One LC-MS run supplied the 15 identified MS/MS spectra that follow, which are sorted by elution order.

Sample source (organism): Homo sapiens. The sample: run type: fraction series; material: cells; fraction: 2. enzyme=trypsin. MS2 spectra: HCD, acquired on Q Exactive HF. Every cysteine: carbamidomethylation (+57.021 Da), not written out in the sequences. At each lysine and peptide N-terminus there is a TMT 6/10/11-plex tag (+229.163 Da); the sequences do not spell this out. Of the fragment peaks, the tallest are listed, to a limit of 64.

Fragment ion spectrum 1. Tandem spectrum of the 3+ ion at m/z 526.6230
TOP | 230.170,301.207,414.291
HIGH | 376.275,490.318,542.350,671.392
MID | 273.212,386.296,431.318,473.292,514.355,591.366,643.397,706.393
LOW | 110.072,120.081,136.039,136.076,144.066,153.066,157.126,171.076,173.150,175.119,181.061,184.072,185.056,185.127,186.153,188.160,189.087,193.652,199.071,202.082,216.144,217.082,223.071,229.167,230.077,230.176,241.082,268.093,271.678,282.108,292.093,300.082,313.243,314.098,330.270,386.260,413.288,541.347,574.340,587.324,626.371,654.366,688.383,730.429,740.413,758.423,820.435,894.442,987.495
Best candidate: AIQESNDTNK, probability 0.99
Elemental formula: C60[13C]8H114N16[15N]2O24; Residues the ladder does not order: none
Assigned peaks: 184.072 [internal SN-H2O], 189.087 [internal ES-CO], 199.071 [internal ES-H2O], 202.082 [internal SN], 217.082 [internal ES], 230.077 [internal ND], 230.170 [intact tag], 273.212 [a1], 301.207 [b1], 376.275 [y1], 386.296 [a2], 414.291 [b2], 473.292 [y2-NH3], 490.318 [y2], 514.355 [a3], 542.350 [b3], 574.340 [y3-NH3], 591.366 [y3], 643.397 [a4], 654.366 [b4-NH3], 671.392 [b4], 688.383 [y4-H2O], 706.393 [y4], 730.429 [a5], 740.413 [b5-H2O], 758.423 [b5], 820.435 [y5], 987.495 [b7]

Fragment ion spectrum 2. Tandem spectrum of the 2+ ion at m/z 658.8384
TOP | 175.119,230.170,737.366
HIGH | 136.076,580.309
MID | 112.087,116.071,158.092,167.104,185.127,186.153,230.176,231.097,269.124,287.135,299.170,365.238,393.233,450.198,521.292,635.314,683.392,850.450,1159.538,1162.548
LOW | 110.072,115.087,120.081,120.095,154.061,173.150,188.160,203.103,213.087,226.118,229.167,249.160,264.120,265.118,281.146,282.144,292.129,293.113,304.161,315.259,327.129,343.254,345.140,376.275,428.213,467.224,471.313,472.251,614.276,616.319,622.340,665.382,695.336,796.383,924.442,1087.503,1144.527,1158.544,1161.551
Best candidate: YQTDLYER, probability 0.99
Elemental formula: C56[13C]4H90N13[15N]O19; Residues the ladder does not order: none
Assigned peaks: 112.087 [R-NH3 immonium], 136.076 [Y immonium], 158.092 [y1-NH3], 175.119 [y1], 230.170 [intact tag], 265.118 [internal YE-CO], 282.144 [y4-NH3^2], 287.135 [y2-NH3], 293.113 [internal YE], 304.161 [y2], 327.129 [internal QTD-H2O], 345.140 [internal QTD], 365.238 [a1], 393.233 [b1], 450.198 [y3-NH3], 467.224 [y3], 521.292 [b2], 580.309 [y4], 622.340 [b3], 695.336 [y5], 737.366 [b4], 796.383 [y6], 850.450 [b5], 924.442 [y7]

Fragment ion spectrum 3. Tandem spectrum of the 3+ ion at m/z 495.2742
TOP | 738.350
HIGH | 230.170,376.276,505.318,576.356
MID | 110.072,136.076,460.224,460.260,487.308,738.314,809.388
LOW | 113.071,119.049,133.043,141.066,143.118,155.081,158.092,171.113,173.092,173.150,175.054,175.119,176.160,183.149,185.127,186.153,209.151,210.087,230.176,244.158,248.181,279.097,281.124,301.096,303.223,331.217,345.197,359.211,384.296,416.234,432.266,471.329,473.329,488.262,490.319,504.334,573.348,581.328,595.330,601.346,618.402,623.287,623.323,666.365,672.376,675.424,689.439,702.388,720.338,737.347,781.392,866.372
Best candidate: TEYDAVAEK, probability 0.99
Elemental formula: C60[13C]8H108N12[15N]2O22; Residues the ladder does not order: none
Assigned peaks: 136.076 [Y immonium], 143.118 [internal AV-CO], 171.113 [internal AV], 230.170 [intact tag], 244.158 [y2-H2O^2], 279.097 [internal YD], 303.223 [a1], 331.217 [b1], 376.276 [y1], 432.266 [a2], 460.260 [b2], 487.308 [y2-H2O], 505.318 [y2], 576.356 [y3], 595.330 [a3], 623.323 [b3], 675.424 [y4], 720.338 [b4-H2O], 738.350 [b4], 781.392 [a5], 809.388 [b5]

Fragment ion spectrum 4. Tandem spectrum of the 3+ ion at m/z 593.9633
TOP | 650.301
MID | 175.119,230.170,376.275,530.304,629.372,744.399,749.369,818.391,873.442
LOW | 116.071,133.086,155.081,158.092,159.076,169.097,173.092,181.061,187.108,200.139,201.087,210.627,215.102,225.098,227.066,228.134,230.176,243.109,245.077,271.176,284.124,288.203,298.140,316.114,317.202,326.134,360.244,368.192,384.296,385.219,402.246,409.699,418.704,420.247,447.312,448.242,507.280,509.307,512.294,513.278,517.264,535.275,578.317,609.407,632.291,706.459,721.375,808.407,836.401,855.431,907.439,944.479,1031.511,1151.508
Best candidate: SMSDVSAEDVQNLR, probability 0.99
Elemental formula: C69[13C]4H123N20[15N]O28S; Residues the ladder does not order: none
Assigned peaks: 158.092 [y1-NH3], 159.076 [internal SA], 169.097 [internal VS-H2O], 173.092 [internal AE-CO], 175.119 [y1], 187.108 [internal VS], 200.139 [internal VQ-CO], 201.087 [internal AE], 215.102 [internal DV], 227.066 [internal ED-H2O], 228.134 [internal VQ], 230.170 [intact tag], 243.109 [internal QN], 245.077 [internal ED], 271.176 [y2-NH3], 288.203 [y2], 316.114 [internal AED], 317.202 [b1], 385.219 [y3-NH3], 402.246 [y3], 420.247 [a2], 448.242 [b2], 507.280 [a3], 512.294 [y4-H2O], 513.278 [y4-NH3], 517.264 [b3-H2O], 530.304 [y4], 535.275 [b3], 629.372 [y5], 632.291 [b4-H2O], 650.301 [b4], 721.375 [a5], 744.399 [y6], 749.369 [b5], 808.407 [a6], 818.391 [b6-H2O], 836.401 [b6], 855.431 [y7-H2O], 873.442 [y7], 907.439 [b7], 944.479 [y8], 1031.511 [y9], 1151.508 [b9]

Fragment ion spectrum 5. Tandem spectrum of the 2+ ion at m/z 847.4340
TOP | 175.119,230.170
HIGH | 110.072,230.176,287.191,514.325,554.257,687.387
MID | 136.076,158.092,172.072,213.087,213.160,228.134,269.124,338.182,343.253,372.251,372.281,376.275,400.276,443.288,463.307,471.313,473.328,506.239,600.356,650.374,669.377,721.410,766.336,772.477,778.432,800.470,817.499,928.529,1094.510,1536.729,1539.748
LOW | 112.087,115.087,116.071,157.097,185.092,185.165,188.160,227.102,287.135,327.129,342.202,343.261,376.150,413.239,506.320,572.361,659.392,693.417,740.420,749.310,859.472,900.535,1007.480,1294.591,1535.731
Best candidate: GLAESLQPDYSER, probability 0.99
Elemental formula: C70[13C]4H117N18[15N]O26; Residues the ladder does not order: P8-D9, Y10-E12
Assigned peaks: 112.087 [R-NH3 immonium], 136.076 [Y immonium], 158.092 [y1-NH3], 175.119 [y1], 230.170 [intact tag], 287.135 [y2-NH3], 287.191 [b1], 372.281 [a2], 376.150 [internal PDY], 400.276 [b2], 471.313 [b3], 554.257 [y4], 572.361 [a4], 600.356 [b4], 659.392 [a5], 669.377 [b5-H2O], 687.387 [b5], 749.310 [y6-NH3], 766.336 [y6], 772.477 [a6], 800.470 [b6], 900.535 [a7], 928.529 [b7], 1007.480 [y8], 1094.510 [y9], 1294.591 [y11]

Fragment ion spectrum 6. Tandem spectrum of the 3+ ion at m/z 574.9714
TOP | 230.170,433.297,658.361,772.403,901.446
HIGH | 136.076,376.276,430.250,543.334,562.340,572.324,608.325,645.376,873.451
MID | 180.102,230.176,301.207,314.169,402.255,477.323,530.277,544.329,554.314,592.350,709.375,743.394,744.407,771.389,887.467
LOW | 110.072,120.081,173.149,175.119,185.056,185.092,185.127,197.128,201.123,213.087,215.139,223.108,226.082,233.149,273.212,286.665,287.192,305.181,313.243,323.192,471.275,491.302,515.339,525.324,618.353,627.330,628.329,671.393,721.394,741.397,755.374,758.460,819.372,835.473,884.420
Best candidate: AELDNELM[Oxidation]EGK, probability 0.99
Elemental formula: C67[13C]8H125N15[15N]2O26S; Residues the ladder does not order: none
Assigned peaks: 230.170 [intact tag], 273.212 [a1], 301.207 [b1], 376.276 [y1], 402.255 [a2], 430.250 [b2], 433.297 [y2], 515.339 [a3], 525.324 [b3-H2O], 543.334 [b3], 544.329 [y3-H2O], 562.340 [y3], 645.376 [y4-CH4SO], 658.361 [b4], 709.375 [y4], 744.407 [a5], 755.374 [b5-NH3], 758.460 [y5-CH4SO], 772.403 [b5], 873.451 [a6], 884.420 [b6-NH3], 901.446 [b6]

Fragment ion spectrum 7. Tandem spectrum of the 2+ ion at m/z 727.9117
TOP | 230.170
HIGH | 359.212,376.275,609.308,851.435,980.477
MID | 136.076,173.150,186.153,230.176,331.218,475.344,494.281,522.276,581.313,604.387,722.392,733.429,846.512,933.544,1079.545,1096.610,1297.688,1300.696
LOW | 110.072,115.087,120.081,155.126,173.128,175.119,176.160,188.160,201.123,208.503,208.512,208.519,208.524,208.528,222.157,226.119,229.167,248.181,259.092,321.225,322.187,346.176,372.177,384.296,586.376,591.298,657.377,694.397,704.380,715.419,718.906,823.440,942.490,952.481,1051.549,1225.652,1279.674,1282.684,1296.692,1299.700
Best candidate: EYSLEEVK, probability 0.99
Elemental formula: C60[13C]8H109N11[15N]2O21; Residues the ladder does not order: none
Assigned peaks: 136.076 [Y immonium], 173.128 [internal SL-CO], 201.123 [internal SL], 230.170 [intact tag], 259.092 [internal EE], 331.218 [a1], 359.212 [b1], 372.177 [internal LEE], 376.275 [y1], 475.344 [y2], 494.281 [a2], 522.276 [b2], 581.313 [a3], 586.376 [y3-H2O], 591.298 [b3-H2O], 604.387 [y3], 609.308 [b3], 694.397 [a4], 704.380 [b4-H2O], 715.419 [y4-H2O], 718.906 [parent-H2O^2], 722.392 [b4], 733.429 [y4], 823.440 [a5], 846.512 [y5], 851.435 [b5], 933.544 [y6], 952.481 [a6], 980.477 [b6], 1051.549 [a7], 1079.545 [b7], 1096.610 [y7]

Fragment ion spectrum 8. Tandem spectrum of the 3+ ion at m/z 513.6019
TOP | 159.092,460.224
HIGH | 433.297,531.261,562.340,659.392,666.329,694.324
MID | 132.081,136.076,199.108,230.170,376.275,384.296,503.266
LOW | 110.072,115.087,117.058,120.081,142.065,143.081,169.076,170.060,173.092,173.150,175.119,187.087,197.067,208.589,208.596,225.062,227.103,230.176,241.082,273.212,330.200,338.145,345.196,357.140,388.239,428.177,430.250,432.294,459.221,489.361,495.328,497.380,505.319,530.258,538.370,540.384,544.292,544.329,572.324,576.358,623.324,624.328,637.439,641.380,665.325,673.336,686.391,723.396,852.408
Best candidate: DDAYWPEGK, probability 0.99
Elemental formula: C65[13C]8H105N13[15N]2O21; Residues the ladder does not order: none
Assigned peaks: 136.076 [Y immonium], 159.092 [W immonium], 199.108 [internal PE-CO], 227.103 [internal PE], 230.170 [intact tag], 330.200 [y4^2], 345.196 [b1], 376.275 [y1], 433.297 [y2], 460.224 [b2], 503.266 [a3], 531.261 [b3], 544.329 [y3-H2O], 562.340 [y3], 641.380 [y4-H2O], 659.392 [y4], 666.329 [a4], 694.324 [b4]

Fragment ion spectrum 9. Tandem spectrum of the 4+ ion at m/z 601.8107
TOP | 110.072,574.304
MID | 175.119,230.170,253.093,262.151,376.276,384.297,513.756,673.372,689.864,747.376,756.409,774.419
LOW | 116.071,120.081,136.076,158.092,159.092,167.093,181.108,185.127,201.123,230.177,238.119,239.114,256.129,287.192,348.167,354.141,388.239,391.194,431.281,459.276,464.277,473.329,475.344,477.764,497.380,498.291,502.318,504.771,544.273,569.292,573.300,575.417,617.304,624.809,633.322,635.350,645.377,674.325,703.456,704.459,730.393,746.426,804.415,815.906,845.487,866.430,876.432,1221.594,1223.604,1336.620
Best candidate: GTADVTHDLQEMKEESR, probability 0.99
Elemental formula: C94[13C]8H168N26[15N]2O36S; Residues the ladder does not order: M12-E14
Assigned peaks: 110.072 [H immonium], 158.092 [y1-NH3], 175.119 [y1], 201.123 [internal VT], 230.170 [intact tag], 239.114 [internal TH], 253.093 [internal HD], 262.151 [y2], 287.192 [b1], 354.141 [internal THD], 388.239 [b2], 391.194 [y3], 431.281 [a3], 459.276 [b3], 504.771 [y6^2], 513.756 [b8^2], 544.273 [y11^3], 569.292 [y7^2], 574.304 [b4], 624.809 [y8-NH3^2], 633.322 [y8^2], 645.377 [a5], 673.372 [b5], 689.864 [y9^2], 746.426 [a6], 747.376 [y10^2], 756.409 [b6-H2O], 774.419 [b6], 815.906 [y11^2], 866.430 [y12^2]

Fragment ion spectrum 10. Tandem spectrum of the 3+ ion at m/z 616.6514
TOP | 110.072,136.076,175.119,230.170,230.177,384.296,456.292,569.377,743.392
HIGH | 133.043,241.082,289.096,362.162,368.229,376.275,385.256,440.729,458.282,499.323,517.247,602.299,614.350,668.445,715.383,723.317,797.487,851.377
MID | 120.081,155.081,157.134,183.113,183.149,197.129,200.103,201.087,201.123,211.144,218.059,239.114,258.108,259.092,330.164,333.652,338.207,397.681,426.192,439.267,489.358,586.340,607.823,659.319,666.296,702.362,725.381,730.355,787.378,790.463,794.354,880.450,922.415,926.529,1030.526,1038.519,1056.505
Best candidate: SSM[Oxidation]DGAGAEEVLAPLR, probability 0.99
Elemental formula: C74[13C]4H131N20[15N]O28S; Residues the ladder does not order: S1-D4, P14-L15
Assigned peaks: 175.119 [y1], 200.103 [internal AGA], 230.170 [intact tag], 258.108 [internal GAE], 368.229 [y3-NH3], 385.256 [y3], 439.267 [y4-NH3], 456.292 [y4], 569.377 [y5], 602.299 [b4-CH4SO], 659.319 [b5-CH4SO], 666.296 [b4], 668.445 [y6], 723.317 [b5], 730.355 [b6-CH4SO], 787.378 [b7-CH4SO], 794.354 [b6], 797.487 [y7], 851.377 [b7], 922.415 [b8], 926.529 [y8]

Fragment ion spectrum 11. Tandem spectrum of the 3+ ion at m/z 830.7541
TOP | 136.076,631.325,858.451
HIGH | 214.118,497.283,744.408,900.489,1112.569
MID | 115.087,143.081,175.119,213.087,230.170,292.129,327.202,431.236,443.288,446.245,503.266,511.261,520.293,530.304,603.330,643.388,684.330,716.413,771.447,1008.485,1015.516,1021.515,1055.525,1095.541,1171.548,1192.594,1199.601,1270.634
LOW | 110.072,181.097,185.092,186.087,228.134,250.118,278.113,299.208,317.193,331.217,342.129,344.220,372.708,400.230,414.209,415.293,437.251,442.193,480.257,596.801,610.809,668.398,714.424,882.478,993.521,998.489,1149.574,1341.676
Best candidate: TDGQLNYQAASPDEGALVNAAR, probability 0.99
Elemental formula: C102[13C]4H169N30[15N]O38; Residues the ladder does not order: none
Assigned peaks: 115.087 [internal AA-CO], 136.076 [Y immonium], 143.081 [internal AA], 175.119 [y1], 185.092 [internal SP], 186.087 [internal GQ], 213.087 [internal PD], 214.118 [internal VN], 228.134 [internal LN], 230.170 [intact tag], 250.118 [internal NY-CO], 278.113 [internal NY], 292.129 [internal YQ], 317.193 [y3], 327.202 [internal LVN], 331.217 [b1], 342.129 [internal PDE], 414.209 [y4-NH3], 431.236 [y4], 446.245 [b2], 503.266 [b3], 530.304 [y5], 603.330 [a4], 631.325 [b4], 643.388 [y6], 714.424 [y7], 716.413 [a5], 744.408 [b5], 771.447 [y8], 858.451 [b6], 882.478 [y9-H2O], 900.489 [y9], 993.521 [a7], 998.489 [y10-NH3], 1015.516 [y10], 1021.515 [b7], 1095.541 [y11-NH3], 1112.569 [y11], 1149.574 [b8], 1199.601 [y12], 1270.634 [y13], 1341.676 [y14]

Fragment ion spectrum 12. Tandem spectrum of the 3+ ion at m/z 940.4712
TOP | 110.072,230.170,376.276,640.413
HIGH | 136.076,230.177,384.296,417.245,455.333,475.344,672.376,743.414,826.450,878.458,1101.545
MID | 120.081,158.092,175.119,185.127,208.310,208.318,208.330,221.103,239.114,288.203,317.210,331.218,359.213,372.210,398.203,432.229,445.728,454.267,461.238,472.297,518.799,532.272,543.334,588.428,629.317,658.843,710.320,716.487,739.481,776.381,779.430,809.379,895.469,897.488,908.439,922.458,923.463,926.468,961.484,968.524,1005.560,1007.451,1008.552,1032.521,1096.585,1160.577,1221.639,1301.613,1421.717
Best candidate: ELAEAM[Oxidation]AAQHTAESECEQLVK, probability 0.99
Elemental formula: C112[13C]8H197N29[15N]2O42S2; Residues the ladder does not order: M6-A7, H10-T11, A12-E13, S14-E15, C16-E17
Assigned peaks: 110.072 [H immonium], 230.170 [intact tag], 331.218 [a1], 359.213 [b1], 376.276 [y1], 472.297 [b2], 475.344 [y2], 543.334 [b3], 588.428 [y3], 672.376 [b4], 716.487 [y4], 743.414 [b5], 826.450 [b6-CH4SO], 897.488 [b7-CH4SO], 961.484 [b7], 968.524 [b8-CH4SO], 1005.560 [y6], 1032.521 [b8], 1096.585 [b9-CH4SO], 1160.577 [b9], 1221.639 [y8], 1421.717 [y10]

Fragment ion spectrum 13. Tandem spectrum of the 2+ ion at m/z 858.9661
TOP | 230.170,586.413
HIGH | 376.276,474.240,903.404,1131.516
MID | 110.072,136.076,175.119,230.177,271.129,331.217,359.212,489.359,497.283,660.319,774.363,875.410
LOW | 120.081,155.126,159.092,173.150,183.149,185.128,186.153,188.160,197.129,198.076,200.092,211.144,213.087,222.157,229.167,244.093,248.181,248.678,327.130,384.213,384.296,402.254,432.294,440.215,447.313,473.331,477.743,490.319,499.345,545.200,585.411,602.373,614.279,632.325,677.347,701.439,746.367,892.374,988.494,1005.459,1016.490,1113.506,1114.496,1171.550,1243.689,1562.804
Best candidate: EDWNEIDPIK, probability 0.99
Elemental formula: C72[13C]8H123N15[15N]2O24; Residues the ladder does not order: none
Assigned peaks: 159.092 [W immonium], 183.149 [internal PI-CO], 211.144 [internal PI], 213.087 [internal DP], 230.170 [intact tag], 244.093 [internal NE], 331.217 [a1], 359.212 [b1], 376.276 [y1], 474.240 [b2], 489.359 [y2], 545.200 [internal DWNE], 586.413 [y3], 632.325 [a3], 660.319 [b3], 701.439 [y4], 746.367 [a4], 774.363 [b4], 875.410 [a5], 903.404 [b5], 988.494 [a6], 1016.490 [b6], 1113.506 [b7-H2O], 1114.496 [b7-NH3], 1131.516 [b7], 1243.689 [y8]

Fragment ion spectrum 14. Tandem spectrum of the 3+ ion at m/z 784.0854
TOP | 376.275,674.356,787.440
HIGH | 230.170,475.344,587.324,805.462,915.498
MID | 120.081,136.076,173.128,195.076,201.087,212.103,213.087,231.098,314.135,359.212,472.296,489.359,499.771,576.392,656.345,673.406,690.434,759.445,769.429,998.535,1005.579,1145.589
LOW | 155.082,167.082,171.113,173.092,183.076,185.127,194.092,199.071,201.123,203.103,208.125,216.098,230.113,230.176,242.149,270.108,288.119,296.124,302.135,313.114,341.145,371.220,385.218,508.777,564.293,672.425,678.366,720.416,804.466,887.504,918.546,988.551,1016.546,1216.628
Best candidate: ELDSLQTEAESLDNTVK, probability 0.99
Elemental formula: C94[13C]8H170N22[15N]2O38; Residues the ladder does not order: none
Assigned peaks: 173.092 [internal EA-CO], 173.128 [internal SL-CO], 183.076 [internal EA-H2O], 201.087 [internal EA], 201.123 [internal SL], 203.103 [internal TE-CO], 212.103 [internal QT-H2O], 213.087 [internal TE-H2O], 216.098 [internal NT], 230.113 [internal QT], 230.170 [intact tag], 231.098 [internal TE], 242.149 [internal LQ], 270.108 [internal AES-H2O], 288.119 [internal AES], 302.135 [internal TEA], 359.212 [b1], 376.275 [y1], 472.296 [b2], 475.344 [y2], 576.392 [y3], 587.324 [b3], 656.345 [b4-H2O], 672.425 [y4-H2O], 673.406 [y4-NH3], 674.356 [b4], 690.434 [y4], 759.445 [a5], 769.429 [b5-H2O], 787.440 [b5], 805.462 [y5], 887.504 [a6], 915.498 [b6], 918.546 [y6], 988.551 [y7-NH3], 998.535 [b7-H2O], 1005.579 [y7], 1016.546 [b7], 1145.589 [b8], 1216.628 [b9]

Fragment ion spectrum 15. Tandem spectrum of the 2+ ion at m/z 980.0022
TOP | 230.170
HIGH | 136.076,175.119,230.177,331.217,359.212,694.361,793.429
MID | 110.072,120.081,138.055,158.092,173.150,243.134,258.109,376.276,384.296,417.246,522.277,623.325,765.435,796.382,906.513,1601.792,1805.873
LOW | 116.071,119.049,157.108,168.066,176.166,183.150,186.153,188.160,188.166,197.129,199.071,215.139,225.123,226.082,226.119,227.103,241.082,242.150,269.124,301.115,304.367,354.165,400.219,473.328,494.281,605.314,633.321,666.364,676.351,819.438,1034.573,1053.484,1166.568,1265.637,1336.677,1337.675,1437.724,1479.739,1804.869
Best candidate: EYTAVLQEYSELER, probability 0.99
Elemental formula: C84[13C]4H136N19[15N]O30; Residues the ladder does not order: S10-E11, L12-E13
Assigned peaks: 136.076 [Y immonium], 157.108 [y1-H2O], 158.092 [y1-NH3], 175.119 [y1], 215.139 [internal EL-CO], 225.123 [internal EL-H2O], 230.170 [intact tag], 242.150 [internal LQ], 243.134 [internal EL], 258.109 [internal QE], 331.217 [a1], 359.212 [b1], 400.219 [y3-NH3], 417.246 [y3], 494.281 [a2], 522.277 [b2], 605.314 [b3-H2O], 623.325 [b3], 633.321 [y5], 666.364 [a4], 676.351 [b4-H2O], 694.361 [b4], 765.435 [a5], 793.429 [b5], 796.382 [y6], 906.513 [b6], 1034.573 [b7], 1053.484 [y8], 1166.568 [y9], 1265.637 [y10], 1336.677 [y11], 1337.675 [y11 iso1], 1437.724 [y12]